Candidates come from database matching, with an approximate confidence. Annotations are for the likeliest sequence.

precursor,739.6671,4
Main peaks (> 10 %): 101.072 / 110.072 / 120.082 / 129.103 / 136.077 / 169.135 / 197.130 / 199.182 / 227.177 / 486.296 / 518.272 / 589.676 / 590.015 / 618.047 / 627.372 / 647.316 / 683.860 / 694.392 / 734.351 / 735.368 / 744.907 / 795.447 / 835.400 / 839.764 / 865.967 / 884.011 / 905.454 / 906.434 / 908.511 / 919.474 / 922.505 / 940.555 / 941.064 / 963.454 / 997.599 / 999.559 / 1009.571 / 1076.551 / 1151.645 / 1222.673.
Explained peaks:
- y5, 518.27
- y6 +E, 647.32
- y7 +S, 734.35
- y8 +T, 835.40
- y9 +A, 906.43
- y10 +G, 963.45
- y11 +L, 1076.55
- b2 +PV, 197.13
- b16(2+), 884.01
- b16(3+), 589.68
- b17(2+) +I, 940.56
- b17(3+), 627.37
- a2, 169.14
- Imm-Q, 101.07
- Imm-F, 120.08
- b16(3+) 13C, 590.02
- b17(2+) 13C, 941.06
Best candidate: PVTLVKERFPSKVGEVILGATSEQGGTR - highly likely, 90%
Modifications: none
Formula: C130H219N37O41
Calculated monoisotopic mass: 2954.6189 Da
Share of listed intensity explained: 49%
Bonds covered: 9 of 27
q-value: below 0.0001
From protein: CO dehydrogenase/acetyl-CoA synthase delta subunit (DEACI_1301, A0A8S0Y3A1)
Protein positions: 2-29
Species: Acididesulfobacillus acetoxydans
Stretches of unproven order: P1-V2, T3-V16, Q24-R28
Looks chimeric with: IIQSPYDGTSDKAFNVAAATITAHPEIK [z=4] - b2 227.18, y4 486.30, y6 694.39, y7 795.45, y9 1009.57, y11 1151.65

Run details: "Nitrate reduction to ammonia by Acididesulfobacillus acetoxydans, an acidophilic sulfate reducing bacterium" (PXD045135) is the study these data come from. The material is from Acididesulfobacillus acetoxydans. The sample: strain: DSM 29876; material: cells; medium: anoxic basal medium with glycerol and yeast extract; time: mid-exponential phase; treatment: nitrate as electron acceptor (20 mM nitrate). Digestion: trypsin. Precursors were fragmented using HCD; instrument: Orbitrap Exploris 480.